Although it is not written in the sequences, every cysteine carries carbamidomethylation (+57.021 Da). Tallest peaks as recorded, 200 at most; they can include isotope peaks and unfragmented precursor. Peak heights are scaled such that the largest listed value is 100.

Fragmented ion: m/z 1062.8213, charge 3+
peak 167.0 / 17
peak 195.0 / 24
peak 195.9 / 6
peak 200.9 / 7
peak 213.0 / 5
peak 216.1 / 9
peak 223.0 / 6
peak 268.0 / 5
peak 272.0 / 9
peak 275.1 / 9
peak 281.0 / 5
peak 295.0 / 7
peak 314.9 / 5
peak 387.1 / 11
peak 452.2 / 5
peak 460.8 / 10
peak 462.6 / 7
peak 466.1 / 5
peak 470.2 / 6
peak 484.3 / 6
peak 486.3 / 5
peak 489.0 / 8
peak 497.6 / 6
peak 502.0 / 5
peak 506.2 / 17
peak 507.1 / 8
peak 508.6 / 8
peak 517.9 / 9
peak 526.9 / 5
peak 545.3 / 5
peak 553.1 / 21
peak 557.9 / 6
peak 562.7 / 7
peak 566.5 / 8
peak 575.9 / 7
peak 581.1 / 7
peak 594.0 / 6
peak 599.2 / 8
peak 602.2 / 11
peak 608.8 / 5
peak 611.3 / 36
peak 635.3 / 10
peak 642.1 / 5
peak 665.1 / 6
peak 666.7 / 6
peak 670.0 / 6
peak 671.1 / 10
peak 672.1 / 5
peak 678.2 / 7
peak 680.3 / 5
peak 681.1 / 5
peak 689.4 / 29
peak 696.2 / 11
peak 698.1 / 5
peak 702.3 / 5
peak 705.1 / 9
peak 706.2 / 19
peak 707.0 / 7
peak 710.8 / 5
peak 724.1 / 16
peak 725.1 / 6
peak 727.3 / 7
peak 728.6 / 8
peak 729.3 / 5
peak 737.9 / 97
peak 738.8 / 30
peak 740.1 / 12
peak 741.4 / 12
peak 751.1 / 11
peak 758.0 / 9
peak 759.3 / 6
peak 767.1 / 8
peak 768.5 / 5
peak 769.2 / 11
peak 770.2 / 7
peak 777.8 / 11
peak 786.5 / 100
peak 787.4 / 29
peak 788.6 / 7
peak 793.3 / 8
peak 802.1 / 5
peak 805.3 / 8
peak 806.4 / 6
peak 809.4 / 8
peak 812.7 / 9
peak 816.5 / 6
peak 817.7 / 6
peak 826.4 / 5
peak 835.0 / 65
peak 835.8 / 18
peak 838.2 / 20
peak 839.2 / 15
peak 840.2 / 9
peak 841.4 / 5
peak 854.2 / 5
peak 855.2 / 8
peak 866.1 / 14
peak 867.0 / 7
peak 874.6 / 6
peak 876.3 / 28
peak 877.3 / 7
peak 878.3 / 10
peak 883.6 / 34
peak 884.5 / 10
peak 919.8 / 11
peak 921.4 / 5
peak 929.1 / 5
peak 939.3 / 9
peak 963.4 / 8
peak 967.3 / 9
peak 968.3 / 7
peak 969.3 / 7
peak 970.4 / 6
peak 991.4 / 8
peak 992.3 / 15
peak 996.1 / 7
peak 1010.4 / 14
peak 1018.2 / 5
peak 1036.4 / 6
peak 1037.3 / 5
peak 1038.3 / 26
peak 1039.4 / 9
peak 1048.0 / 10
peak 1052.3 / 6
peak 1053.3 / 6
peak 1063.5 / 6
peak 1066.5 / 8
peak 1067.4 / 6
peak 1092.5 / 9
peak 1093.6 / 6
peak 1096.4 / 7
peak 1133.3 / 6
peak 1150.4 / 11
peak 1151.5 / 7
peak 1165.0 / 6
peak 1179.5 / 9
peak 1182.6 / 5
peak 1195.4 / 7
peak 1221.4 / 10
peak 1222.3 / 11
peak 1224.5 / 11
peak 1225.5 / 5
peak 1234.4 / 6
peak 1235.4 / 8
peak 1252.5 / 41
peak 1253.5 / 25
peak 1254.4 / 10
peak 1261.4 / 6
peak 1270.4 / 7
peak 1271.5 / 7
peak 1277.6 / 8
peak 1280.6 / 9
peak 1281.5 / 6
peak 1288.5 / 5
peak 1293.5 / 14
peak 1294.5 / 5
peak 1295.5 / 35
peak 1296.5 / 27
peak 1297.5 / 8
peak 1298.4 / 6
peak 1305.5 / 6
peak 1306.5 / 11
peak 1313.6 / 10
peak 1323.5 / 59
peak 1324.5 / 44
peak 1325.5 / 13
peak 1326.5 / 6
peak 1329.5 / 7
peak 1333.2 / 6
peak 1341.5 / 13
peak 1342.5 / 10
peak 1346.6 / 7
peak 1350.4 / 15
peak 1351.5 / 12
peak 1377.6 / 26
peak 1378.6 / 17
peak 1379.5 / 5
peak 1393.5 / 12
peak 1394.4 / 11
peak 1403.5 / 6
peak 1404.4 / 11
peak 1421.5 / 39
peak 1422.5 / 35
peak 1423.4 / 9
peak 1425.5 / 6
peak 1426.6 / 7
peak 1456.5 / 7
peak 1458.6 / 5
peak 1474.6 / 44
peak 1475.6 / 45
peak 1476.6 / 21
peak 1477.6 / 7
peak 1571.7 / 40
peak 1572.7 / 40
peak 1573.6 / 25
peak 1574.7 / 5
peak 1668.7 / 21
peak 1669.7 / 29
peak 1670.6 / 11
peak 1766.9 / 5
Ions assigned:
275.1  y2
506.2  y5
635.3  y6
805.3  y8
876.3  y9
991.4  y10
1092.5  y11
1179.5  y12
1280.6  y13
1377.6  y14
689.4  y14++
1474.6  y15
737.9  y15++
1571.7  y16
786.5  y16++
1668.7  y17
835.0  y17++
883.6  y18++
724.1  b6
838.2  b7
1036.4  b9
1150.4  b10
1221.4  b11
611.3  b11++
1350.4  b12
1421.5  b13
1048.0  b20++
1341.5  b26++
1052.3  b10-H3PO4
1133.3  b10-NH3
1252.5  b12-H3PO4
1323.5  b13-H3PO4
1403.5  b13-H2O
710.8  b14-H3PO4++
759.3  b15-H3PO4++
706.2  b6-H2O or y7
725.1  b6 13C
877.3  y9 13C
1093.6  y11 13C
1151.5  b10 13C
1253.5  b12-H3PO4 13C
1281.5  y13 13C
1324.5  b13-H3PO4 13C
1351.5  b12 13C
1378.6  y14 13C
1422.5  b13 13C
1475.6  y15 13C
1572.7  y16 13C
Likeliest peptide: [+42.0106]-SSS[+79.9663]PSRNPTNAEAPPPPPTSTDAVAEGSSKK (40%); else [+42.0106]-S[+79.9663]SSPSRNPTNAEAPPPPPTSTDAVAEGSSKK (25%); else [+42.0106]-SS[+79.9663]SPSRNPTNAEAPPPPPTSTDAVAEGSSKK (20%); else [+42.0106]-SSSPS[+79.9663]RNPTNAEAPPPPPTSTDAVAEGSSKK (10%)
Taxon: Arabidopsis thaliana
Observed mass: 3185.442 Da

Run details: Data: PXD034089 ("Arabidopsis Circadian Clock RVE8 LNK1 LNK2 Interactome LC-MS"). This sample is of Arabidopsis thaliana origin. Affinity purification-mass spectrometry was used to find time-of-day-specific protein interactors of the Arabidopsis circadian clock proteins RVE8, LNK1 and LNK2. HFC-tagged baits were purified from 10-day-old seedlings harvested at ZT5 and ZT9 under 12 h light:12 h dark cycles. YFP-COR27 and GFP-COR28 were also purified at ZT9. Experimental condition: material: seedlings; medium: half-strength Murashige and Skoog agar with 1% sucrose; setting: 12 h light:12 h dark, 22 °C; treatment: RVE8-HFC bait; genotype: RVE8p::RVE8-HFC in rve8-1 mutant; time: ZT5. The instrument in this experiment was Orbitrap Fusion Lumos. Fragments were measured at unit resolution, so match them within 0.5 m/z.